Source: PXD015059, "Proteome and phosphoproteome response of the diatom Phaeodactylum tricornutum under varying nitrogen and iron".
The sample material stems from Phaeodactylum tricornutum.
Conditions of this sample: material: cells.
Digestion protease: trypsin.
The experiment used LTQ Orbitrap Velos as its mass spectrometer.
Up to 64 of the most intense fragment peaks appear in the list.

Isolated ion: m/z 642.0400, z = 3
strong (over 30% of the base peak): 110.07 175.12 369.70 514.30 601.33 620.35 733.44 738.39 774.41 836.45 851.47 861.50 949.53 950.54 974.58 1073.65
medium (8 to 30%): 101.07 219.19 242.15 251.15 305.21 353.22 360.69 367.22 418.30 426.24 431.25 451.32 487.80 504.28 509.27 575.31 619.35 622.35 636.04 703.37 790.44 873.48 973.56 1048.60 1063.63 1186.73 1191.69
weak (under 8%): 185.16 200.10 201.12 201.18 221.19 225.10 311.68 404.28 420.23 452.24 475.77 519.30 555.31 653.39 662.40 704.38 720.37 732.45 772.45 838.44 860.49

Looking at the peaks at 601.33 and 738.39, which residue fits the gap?
Gap: 137.06 | Match: histidine (H) | Residue mass: 137.06

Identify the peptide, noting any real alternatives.
  [iTRAQ8plex]-LSDIQLVLHSPLER | high

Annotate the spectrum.
Imm-Q 101.07
Imm-H 110.07
y1 175.12
int(HS) 225.10
int(IQ) 242.15
int(LH) 251.15
whole tag 305.21
y6-18^2 360.69
y6^2 369.70
b1 418.30
y7^2 426.24
y8^2 475.77
y4 514.30
y5 601.33
b3 620.35
parent-18^3 636.04
b9-18^2 653.39
b9^2 662.40
b4 733.44
y6 738.39
y7 851.47
b5 861.50
y8 950.54
b6 974.58
y9 1063.63
b7 1073.65
b8 1186.73
y10 1191.69

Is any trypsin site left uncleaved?
Missed sites: 0.

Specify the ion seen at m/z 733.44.
The signal at m/z 733.44 is annotated b4: the first 4 residues (LSDI), charge 1+.

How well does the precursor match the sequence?
The mass error is -5.9 ppm, as the calculated m/z is 642.0438.

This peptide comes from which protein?
Phosphoglycerate mutase family protein (PTTT1_LOCUS5570, A0A8J9SES7), residues 104 to 117.